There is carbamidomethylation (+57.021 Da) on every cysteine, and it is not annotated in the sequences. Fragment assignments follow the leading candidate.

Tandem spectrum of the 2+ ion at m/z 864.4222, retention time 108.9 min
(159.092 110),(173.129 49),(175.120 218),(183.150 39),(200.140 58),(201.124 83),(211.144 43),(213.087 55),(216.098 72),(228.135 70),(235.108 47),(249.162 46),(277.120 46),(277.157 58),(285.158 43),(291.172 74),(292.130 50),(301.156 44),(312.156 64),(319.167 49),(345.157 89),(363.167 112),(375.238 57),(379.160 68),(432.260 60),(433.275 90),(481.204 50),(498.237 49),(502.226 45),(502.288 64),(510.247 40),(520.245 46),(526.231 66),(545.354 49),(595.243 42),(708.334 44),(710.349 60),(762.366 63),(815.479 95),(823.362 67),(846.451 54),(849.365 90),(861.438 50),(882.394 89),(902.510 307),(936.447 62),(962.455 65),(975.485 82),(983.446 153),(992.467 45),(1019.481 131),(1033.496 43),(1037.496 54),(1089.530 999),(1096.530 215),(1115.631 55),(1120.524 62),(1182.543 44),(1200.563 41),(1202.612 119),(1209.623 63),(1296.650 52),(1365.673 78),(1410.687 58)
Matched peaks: 175.120 is y1, 502.288 is y4, 762.366 is y6, 861.438 is y7, 992.467 is y8, 1089.530 is y9, 1202.612 is y10, 1365.673 is y11, 235.108 is b2, 363.167 is b3, 526.231 is b4, 345.157 is b3-H2O, 498.237 is a4, 379.160 is int(SQY)
First choice: FSQYLPMVMEPVMR (confident)
Mods: none
Formula: C78H122N18O20S3
Calculated monoisotopic mass: 1726.8245 Da
Error: +3.1 ppm
Explained intensity: 37%
Bonds covered: 9 of 13
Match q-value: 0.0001
Protein match: TOG domain-containing protein (A0A8R2M1S6)
Organism: Bombyx mori

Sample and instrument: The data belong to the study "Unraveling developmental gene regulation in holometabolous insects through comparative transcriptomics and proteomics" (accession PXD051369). The sample was sourced from Bombyx mori. Sample conditions: material: whole animal; time: pupa, day 3 post-pupation; stage: pupa. Proteins were subjected to digestion with trypsin. Instrument used: Orbitrap Exploris 480. Fragmentation used: HCD.